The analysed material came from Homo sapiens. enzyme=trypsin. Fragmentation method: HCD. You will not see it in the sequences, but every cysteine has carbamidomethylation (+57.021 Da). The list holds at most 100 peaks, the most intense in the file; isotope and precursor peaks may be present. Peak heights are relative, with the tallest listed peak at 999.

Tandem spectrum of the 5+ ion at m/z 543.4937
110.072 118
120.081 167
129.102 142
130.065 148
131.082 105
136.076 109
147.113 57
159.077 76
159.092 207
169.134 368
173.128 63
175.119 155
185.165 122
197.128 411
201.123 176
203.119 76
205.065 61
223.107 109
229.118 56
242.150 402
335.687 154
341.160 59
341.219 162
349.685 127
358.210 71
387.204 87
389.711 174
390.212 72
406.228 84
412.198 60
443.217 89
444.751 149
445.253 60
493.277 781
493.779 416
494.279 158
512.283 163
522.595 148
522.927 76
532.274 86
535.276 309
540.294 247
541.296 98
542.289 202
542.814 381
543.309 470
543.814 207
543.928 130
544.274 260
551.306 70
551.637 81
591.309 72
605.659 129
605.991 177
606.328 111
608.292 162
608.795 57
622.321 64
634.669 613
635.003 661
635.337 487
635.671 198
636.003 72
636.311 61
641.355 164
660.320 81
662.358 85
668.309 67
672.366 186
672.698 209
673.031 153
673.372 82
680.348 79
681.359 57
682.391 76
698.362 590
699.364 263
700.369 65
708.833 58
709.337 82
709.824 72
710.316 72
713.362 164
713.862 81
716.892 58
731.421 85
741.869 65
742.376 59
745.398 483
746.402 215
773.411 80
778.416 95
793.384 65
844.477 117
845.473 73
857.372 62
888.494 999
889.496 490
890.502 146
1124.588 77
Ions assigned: 175.119 (y1 +R), 443.217 (y3 +HM), 641.355 (y5 +VV), 778.416 (y6 +H), 389.711 (y6++), 551.306 (y14+++), 605.659 (y15+++ +Y), 634.669 (y16+++ +S), 672.366 (y17+++ +L), 159.077 (b2 +SA), 358.210 (b4 +KA), 512.283 (b6 +PG), 698.362 (b7 +W), 349.685 (b7++), 406.228 (b8++ +L), 680.348 (b7-H2O), 622.321 (b12-H2O++), 131.082 (a2), 341.160 (int PGW), 387.204 (int WLS), 412.198 (int APGW), 110.072 (imm H), 120.081 (imm F), 136.076 (imm Y), 159.092 (imm W), 390.212 (y6++ isotope), 551.637 (y14+++ isotope), 605.991 (y15+++ isotope), 606.328 (y15+++ 2nd isotope), 635.003 (y16+++ isotope), 635.337 (y16+++ 2nd isotope), 635.671 (y16+++ 3rd isotope), 672.698 (y17+++ isotope), 673.031 (y17+++ 2nd isotope), 673.372 (y17+++ 3rd isotope), 699.364 (b7 isotope), 700.369 (b7 2nd isotope)
Putative peptide: SAKAPGWLSYSLRFGGQKHVVHMR picked at isotope +1 - high
Elemental formula: C123H190N38O30S
Calculated mass: 2711.4231 Da
Species: Homo sapiens